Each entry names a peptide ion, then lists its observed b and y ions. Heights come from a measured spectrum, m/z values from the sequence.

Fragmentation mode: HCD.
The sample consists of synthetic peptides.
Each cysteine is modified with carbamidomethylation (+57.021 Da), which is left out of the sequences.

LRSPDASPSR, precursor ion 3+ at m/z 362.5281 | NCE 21
175.119; 40 [y1+] | 180.106; 240 [y3++] | 223.622; 90 [y4++] |
262.151; 60 [y2+] | 270.192; 20 [b2+] | 285.156; 100 [b5++] |
320.674; 120 [b6++] | 357.224; 30 [b3+] | 359.204; 1000 [y3+] |
364.190; 160 [b7++] | 446.236; 190 [y4+] | 486.746; 20 [y9++] |
517.273; 90 [y5+] | 569.304; 230 [b5+] | 640.341; 310 [b6+] |
727.373; 60 [b7+]

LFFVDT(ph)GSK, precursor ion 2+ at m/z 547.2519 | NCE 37
147.113; 750 [y1+] | 234.145; 330 [y2+] | 261.160; 790 [b2+] |
291.166; 1000 [y3+] | 686.276; 590 [y6+] | 833.344; 770 [y7+] |
980.412; 290 [y8+]

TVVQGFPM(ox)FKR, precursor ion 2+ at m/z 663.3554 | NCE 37
175.119; 380 [y1+] | 201.123; 1000 [b2+] | 300.192; 90 [b3+] |
303.214; 50 [y2+] | 347.689; 110 [y5++] | 449.734; 10 [y7++] |
450.282; 100 [y3+] | 485.272; 20 [b5+] | 513.763; 50 [y8++] |
563.297; 30 [y9++] | 597.318; 30 [y4+] | 694.370; 410 [y5+] |
841.439; 60 [y6+] | 898.460; 390 [y7+] | 1026.519; 200 [y8+] |
1125.587; 120 [y9+]

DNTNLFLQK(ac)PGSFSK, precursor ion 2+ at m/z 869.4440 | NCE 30
147.113; 50 [y1+] | 230.077; 90 [b2+] | 234.145; 90 [y2+] |
331.125; 40 [b3+] | 381.213; 40 [y3+] | 445.168; 90 [b4+] |
468.245; 30 [y4+] | 525.267; 40 [y5+] | 558.252; 230 [b5+] |
622.320; 1000 [y6+] | 705.320; 40 [b6+] | 792.425; 310 [y7+] |
920.484; 220 [y8+] | 1033.568; 380 [y9+] | 1116.568; 30 [b9+] |
1180.636; 530 [y10+] | 1293.720; 100 [y11+]

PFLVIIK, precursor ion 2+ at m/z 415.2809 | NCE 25
147.113; 340 [y1+] | 245.128; 450 [b2+] | 260.197; 220 [y2+] |
358.213; 240 [b3+] | 366.755; 20 [y6++] | 373.281; 140 [y3+] |
457.281; 390 [b4+] | 472.349; 210 [y4+] | 570.365; 350 [b5+] |
585.433; 950 [y5+] | 683.449; 40 [b6+] | 732.502; 1000 [y6+]

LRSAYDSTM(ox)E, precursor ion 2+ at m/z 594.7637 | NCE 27
148.060; 220 [y1+] | 270.192; 50 [b2+] | 295.096; 850 [y2+] |
353.680; 60 [b6++] | 396.144; 170 [y3+] | 428.262; 70 [b4+] |
483.176; 70 [y4+] | 521.237; 70 [b9++] | 591.325; 280 [b5+] |
706.352; 570 [b6+] | 793.384; 380 [b7+] | 894.432; 1000 [b8+] |
1041.467; 300 [b9+]

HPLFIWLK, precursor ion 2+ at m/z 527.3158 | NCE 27
147.113; 270 [y1+] | 235.119; 340 [b2+] | 260.197; 130 [y2+] |
348.203; 30 [b3+] | 397.721; 50 [b6++] | 446.276; 100 [y3+] |
458.786; 910 [y7++] | 495.271; 30 [b4+] | 559.360; 60 [y4+] |
608.355; 140 [b5+] | 706.429; 220 [y5+] | 794.435; 240 [b6+] |
819.513; 340 [y6+] | 907.519; 180 [b7+] | 916.565; 1000 [y7+]